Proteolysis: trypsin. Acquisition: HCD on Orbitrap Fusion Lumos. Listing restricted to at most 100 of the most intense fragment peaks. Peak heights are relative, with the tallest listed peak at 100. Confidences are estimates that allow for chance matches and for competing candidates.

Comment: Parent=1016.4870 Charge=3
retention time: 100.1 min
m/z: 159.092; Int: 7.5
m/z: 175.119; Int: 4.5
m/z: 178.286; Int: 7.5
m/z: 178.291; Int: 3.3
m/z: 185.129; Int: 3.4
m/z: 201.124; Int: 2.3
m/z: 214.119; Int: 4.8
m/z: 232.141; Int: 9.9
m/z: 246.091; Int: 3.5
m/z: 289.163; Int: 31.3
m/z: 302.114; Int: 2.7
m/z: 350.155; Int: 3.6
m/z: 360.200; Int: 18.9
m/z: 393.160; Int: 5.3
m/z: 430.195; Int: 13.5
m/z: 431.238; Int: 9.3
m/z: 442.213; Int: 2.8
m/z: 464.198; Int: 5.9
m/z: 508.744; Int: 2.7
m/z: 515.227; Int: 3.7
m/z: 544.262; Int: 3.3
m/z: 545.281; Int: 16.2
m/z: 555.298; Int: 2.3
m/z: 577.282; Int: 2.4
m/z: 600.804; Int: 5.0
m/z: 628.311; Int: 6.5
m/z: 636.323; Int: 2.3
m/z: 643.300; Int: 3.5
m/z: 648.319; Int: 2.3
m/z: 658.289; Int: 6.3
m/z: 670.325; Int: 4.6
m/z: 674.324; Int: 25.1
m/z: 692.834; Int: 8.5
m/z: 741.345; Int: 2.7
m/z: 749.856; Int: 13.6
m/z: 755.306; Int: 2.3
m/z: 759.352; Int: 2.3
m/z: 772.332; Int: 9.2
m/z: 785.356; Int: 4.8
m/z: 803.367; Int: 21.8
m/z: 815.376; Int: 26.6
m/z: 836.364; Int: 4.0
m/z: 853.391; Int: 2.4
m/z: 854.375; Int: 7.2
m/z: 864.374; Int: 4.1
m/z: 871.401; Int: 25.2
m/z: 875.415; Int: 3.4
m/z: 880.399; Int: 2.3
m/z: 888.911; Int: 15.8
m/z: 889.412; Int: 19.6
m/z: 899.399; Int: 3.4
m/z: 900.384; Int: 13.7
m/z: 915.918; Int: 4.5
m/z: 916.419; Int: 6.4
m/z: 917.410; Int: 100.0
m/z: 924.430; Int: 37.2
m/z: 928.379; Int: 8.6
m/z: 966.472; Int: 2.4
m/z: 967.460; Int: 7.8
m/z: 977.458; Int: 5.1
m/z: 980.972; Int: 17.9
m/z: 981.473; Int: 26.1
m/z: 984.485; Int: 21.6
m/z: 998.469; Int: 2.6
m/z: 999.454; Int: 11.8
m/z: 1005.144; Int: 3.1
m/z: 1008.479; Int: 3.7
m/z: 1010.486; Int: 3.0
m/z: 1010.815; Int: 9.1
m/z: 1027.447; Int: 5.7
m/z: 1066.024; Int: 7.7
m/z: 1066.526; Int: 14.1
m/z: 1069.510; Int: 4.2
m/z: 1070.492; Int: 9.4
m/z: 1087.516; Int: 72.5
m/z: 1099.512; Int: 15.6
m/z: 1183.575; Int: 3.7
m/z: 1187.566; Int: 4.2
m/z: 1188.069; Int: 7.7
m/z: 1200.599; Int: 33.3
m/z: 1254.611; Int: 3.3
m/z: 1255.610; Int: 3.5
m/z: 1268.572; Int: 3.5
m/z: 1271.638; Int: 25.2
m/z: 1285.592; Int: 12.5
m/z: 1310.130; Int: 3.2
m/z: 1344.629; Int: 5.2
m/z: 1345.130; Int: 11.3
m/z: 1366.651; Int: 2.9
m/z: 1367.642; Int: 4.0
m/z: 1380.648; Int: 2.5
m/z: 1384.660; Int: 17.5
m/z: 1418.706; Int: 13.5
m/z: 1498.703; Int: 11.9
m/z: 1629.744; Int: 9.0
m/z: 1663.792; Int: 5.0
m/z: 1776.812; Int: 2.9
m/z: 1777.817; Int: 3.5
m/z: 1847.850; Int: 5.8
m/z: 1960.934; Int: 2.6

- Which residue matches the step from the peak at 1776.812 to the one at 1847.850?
  Difference 71.038, in line with alanine (A) (residue mass 71.037).

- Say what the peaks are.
  y1 at 175.119, y2 at 232.141, y3 at 289.163, y4 at 360.200, y5 at 431.238, y6 at 545.281, y7 at 674.324, y8 at 803.367, y9 at 917.410, y10++ at 508.744, y11 at 1087.516, y11++ at 544.262, y12 at 1200.599, y12++ at 600.804, y13 at 1271.638, y13++ at 636.323, y14 at 1418.706, y16 at 1663.792, b2 at 201.124, b4 at 430.195, b6 at 658.289, b7 at 772.332, b8 at 871.401, b9 at 984.485, b10 at 1099.512, b11 at 1285.592, b12 at 1384.660, b13 at 1498.703, b14 at 1629.744, b15 at 1776.812, b16 at 1847.850, b17 at 1960.934, y8-H2O at 785.356, y9-H2O at 899.399, y9-NH3 at 900.384, y10-H2O at 998.469, y10-NH3 at 999.454, y11-H2O at 1069.510, y11-NH3 at 1070.492, y12-NH3 at 1183.575, y13-NH3 at 1254.611, b7-NH3 at 755.306, b8-H2O at 853.391, b8-NH3 at 854.375, b9-H2O at 966.472, b9-NH3 at 967.460, b11-NH3 at 1268.572, b12-H2O at 1366.651, b12-NH3 at 1367.642, prec-H2O+++ at 1010.486, prec-NH3+++ at 1010.815, int. AL at 185.129, int. NV at 214.119, int. MN at 246.091, int. DW at 302.114, int. MFA at 350.155, int. NMF at 393.160, int. PMNV at 442.213, int. NMFA at 464.198, int. DWVN at 515.227, int. PMNVI at 555.298, int. PMNVID at 670.325, Imm-W at 159.092, y13-NH3 isotope at 1255.610, b15 isotope at 1777.817

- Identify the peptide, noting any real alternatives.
  LSNDPMNVIDWVNMFALAVNEENAAGGR
ID confidence: very high